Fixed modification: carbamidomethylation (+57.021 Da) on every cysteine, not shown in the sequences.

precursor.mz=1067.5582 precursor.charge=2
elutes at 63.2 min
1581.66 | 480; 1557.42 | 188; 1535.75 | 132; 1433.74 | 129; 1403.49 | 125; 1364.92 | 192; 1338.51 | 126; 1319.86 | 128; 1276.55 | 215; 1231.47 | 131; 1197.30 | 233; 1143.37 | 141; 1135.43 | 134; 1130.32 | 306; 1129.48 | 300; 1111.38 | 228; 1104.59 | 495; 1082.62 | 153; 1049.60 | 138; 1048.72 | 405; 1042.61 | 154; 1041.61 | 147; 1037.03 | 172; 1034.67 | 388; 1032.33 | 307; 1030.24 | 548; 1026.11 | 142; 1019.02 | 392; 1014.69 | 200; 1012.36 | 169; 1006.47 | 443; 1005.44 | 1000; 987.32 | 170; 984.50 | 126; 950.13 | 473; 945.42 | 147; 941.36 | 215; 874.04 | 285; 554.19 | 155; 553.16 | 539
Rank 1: ETSAPSEGVTAVPLEIPPSPR - uncertain
Assignments: 553.16 y_5 | 554.19 y_5 iso1 | 941.36 b_10-18 | 1005.44 y_9 | 1006.47 y_9 iso1 | 1012.36 b_11-18 | 1030.24 b_11 | 1104.59 y_10 | 1111.38 b_12-18 | 1129.48 b_12 | 1276.55 y_12 | 1581.66 b_16

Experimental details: Protease: trypsin. The technique used to fragment the peptides was CID. Fragment masses are of low resolution, good to about 0.5 m/z.